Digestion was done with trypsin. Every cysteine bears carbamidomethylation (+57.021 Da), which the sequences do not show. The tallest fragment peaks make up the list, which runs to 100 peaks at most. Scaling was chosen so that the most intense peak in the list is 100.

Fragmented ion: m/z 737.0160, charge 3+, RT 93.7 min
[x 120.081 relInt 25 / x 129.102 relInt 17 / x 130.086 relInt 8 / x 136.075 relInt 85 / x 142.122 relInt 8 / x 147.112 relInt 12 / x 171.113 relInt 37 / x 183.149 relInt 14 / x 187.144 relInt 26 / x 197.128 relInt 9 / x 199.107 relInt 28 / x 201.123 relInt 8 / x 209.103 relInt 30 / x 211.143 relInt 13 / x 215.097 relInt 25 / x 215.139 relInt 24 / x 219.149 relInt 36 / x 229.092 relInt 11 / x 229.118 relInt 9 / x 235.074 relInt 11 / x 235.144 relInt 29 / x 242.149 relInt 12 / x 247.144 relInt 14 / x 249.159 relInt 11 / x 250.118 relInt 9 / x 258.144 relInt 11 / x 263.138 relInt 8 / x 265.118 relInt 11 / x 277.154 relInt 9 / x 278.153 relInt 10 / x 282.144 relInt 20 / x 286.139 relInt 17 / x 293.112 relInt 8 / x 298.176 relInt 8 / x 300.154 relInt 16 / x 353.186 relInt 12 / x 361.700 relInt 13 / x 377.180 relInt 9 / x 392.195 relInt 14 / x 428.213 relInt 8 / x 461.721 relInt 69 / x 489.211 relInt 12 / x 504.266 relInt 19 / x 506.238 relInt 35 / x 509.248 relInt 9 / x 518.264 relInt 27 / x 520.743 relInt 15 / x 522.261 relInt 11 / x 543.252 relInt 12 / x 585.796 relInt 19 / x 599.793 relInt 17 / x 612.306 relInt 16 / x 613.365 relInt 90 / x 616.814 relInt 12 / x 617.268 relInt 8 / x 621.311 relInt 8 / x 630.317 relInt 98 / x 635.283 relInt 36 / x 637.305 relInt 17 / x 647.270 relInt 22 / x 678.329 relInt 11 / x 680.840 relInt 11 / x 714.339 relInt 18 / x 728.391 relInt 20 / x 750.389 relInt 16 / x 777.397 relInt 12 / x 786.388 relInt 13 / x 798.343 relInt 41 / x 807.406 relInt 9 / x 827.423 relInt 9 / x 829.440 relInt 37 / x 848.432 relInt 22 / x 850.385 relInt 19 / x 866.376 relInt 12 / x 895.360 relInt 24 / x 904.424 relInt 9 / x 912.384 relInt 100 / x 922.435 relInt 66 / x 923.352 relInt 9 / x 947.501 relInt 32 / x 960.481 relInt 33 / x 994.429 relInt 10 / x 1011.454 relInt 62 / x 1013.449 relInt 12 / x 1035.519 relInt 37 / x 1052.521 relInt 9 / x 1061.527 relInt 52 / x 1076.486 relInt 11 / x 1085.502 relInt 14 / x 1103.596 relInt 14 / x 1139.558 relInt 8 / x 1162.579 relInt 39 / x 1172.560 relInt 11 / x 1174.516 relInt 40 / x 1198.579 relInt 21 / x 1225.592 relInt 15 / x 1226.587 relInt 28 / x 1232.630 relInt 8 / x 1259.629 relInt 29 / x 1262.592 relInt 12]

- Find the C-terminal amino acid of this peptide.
  Lysine, i.e. K.

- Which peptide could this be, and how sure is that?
    AHKGDQIGDIYVNYENNMK (confident)

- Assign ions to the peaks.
  - y1 +K, 147.112
- y2 +M, 278.153
- y3 +N, 392.195
- y4 +N, 506.238
- y5 +E, 635.283
- y6 +Y, 798.343
- y7 +N, 912.384
- y8 +V, 1011.454
- y9 +Y, 1174.516
- b2 +AH, 209.103
- b5 +KGD, 509.248
- b6 +Q, 637.305
- b7 +I, 750.389
- b8 +G, 807.406
- b9 +D, 922.435
- b9^2, 461.721
- b10 +I, 1035.519
- b10^2, 518.264
- b11 +Y, 1198.579
- b11^2, 599.793
- y1-18, 129.102
- y1-17, 130.086
- y4-17, 489.211
- y5-18, 617.268
- y7-17, 895.360
- y8-17, 994.429
- b9-18, 904.424
- int IGD, 286.139
- int YVN, 377.180
- imm(Y), 136.075

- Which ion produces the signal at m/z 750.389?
  Assignment for m/z 750.389: b7, i.e. the first 7 residues (AHKGDQI), charge 1+.